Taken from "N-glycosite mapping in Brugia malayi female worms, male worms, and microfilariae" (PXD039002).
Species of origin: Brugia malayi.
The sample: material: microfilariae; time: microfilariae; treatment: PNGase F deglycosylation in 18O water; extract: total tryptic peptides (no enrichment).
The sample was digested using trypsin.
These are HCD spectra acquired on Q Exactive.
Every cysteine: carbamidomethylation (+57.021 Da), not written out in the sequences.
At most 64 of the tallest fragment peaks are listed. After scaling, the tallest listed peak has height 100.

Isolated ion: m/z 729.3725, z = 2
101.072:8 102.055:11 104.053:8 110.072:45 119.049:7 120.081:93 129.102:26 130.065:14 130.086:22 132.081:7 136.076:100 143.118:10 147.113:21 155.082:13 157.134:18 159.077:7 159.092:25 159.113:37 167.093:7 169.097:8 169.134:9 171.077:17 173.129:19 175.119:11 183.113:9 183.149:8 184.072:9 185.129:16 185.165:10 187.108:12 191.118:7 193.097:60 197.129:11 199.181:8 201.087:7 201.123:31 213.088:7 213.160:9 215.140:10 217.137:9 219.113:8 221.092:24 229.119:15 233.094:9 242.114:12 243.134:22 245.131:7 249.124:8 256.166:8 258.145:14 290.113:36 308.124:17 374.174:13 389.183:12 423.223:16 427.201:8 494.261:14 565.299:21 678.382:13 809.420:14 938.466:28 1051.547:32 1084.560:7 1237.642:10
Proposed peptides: {"GYSVLEMIAAFEK": "99%"}
Monoisotopic mass: 1456.7272 Da | Mass error: +2.2 ppm | Explained intensity: 70% | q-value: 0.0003 | Neutral mass: 1456.730 Da | Residues the ladder does not order: G1-Y2, F11-E12
Explained peaks:
- y1, 147.113
- y3, 423.223
- y4, 494.261
- y5, 565.299
- y6, 678.382
- y7, 809.420
- y8, 938.466
- y9, 1051.547
- y11, 1237.642
- b2, 221.092
- b3, 308.124
- y1-H2O, 129.102
- y1-NH3, 130.086
- y2-H2O, 258.145
- b3-H2O, 290.113
- b4-H2O, 389.183
- a2, 193.097
- int IA-CO, 157.134
- int SV-CO, 159.113
- int SV-H2O, 169.097
- int IA, 185.129
- int VL-CO, 185.165
- int SV, 187.108
- int AF-CO, 191.118
- int VL, 213.160
- int LE-CO, 215.140
- int MI-CO, 217.137
- int AF, 219.113
- int LE, 243.134
- int MI, 245.131
- int IAA, 256.166
- int LEM, 374.174
- imm(E), 102.055
- imm(M), 104.053
- imm(F), 120.081
- imm(Y), 136.076